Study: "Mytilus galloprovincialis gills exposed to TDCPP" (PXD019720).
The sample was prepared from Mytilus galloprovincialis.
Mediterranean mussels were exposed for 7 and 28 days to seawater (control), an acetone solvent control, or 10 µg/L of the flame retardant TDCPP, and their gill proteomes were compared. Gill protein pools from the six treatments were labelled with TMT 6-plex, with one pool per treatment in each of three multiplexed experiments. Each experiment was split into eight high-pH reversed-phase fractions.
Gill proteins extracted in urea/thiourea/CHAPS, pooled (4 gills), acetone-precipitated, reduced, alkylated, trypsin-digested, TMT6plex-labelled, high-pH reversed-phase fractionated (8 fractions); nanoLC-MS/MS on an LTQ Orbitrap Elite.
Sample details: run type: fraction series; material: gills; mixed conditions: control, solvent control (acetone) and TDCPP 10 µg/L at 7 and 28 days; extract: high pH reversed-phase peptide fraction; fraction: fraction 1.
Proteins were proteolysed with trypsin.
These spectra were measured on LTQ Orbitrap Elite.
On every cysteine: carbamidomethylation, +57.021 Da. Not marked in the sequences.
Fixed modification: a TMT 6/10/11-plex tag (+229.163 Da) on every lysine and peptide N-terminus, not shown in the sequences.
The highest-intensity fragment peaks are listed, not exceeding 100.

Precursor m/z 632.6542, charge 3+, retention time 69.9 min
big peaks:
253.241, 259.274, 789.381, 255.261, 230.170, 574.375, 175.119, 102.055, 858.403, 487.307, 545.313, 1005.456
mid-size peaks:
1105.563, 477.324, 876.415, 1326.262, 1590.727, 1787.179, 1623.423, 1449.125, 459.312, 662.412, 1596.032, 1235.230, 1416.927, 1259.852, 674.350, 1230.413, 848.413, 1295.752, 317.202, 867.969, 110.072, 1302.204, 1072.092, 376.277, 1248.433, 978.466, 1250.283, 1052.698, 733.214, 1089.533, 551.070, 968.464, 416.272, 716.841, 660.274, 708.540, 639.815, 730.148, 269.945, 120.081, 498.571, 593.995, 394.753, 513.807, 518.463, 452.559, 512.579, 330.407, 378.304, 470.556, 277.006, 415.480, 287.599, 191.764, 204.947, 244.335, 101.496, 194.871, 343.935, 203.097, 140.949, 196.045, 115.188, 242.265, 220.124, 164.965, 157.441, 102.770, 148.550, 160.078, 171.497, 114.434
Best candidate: SVEEDSEETSPTK, very high, 99%
Formula: C73[13C]8H132N16[15N]2O33
Monoisotopic mass: 1894.9413 Da
Intensity explained: 27%
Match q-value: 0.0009
Precursor neutral mass: 1894.941 Da
Residues the ladder does not order: E8-S10
Labelled peaks:
102.055: imm E
230.170: whole tag
317.202: b1
376.277: y1
416.272: b2
459.312: y2-H2O
477.324: y2
545.313: b3
574.375: y3
674.350: b4
789.381: b5
858.403: b6-H2O
876.415: b6
1005.456: b7